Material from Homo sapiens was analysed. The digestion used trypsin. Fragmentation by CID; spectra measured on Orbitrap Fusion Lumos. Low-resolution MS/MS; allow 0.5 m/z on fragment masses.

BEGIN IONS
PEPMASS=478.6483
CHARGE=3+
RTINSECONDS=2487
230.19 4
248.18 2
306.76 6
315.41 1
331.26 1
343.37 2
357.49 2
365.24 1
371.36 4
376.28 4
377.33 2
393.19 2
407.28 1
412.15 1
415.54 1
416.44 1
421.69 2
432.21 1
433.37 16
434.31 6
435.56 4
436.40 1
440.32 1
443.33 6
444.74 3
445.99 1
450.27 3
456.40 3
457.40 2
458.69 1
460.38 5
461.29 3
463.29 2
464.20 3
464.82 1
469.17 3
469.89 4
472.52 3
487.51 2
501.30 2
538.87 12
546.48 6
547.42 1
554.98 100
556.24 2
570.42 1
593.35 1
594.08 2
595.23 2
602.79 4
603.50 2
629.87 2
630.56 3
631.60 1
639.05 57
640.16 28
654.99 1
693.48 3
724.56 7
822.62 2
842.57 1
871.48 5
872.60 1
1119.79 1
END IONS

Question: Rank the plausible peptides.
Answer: [TMT6plex]-ILREFLGK[TMT6plex]
Probability correct: 99%

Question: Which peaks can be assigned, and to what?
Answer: 433.37 [y2]; 434.31 [y2 M+1]; 306.76 [b3^2]; 371.36 [b4^2]; 376.28 [y1]; 456.40 [b2]; 444.74 [b5^2]; 693.48 [y4]; 343.37 [b1]

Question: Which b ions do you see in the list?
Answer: b1, b2, b3, b4 and b5.

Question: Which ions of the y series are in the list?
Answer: y1, y2 and y4.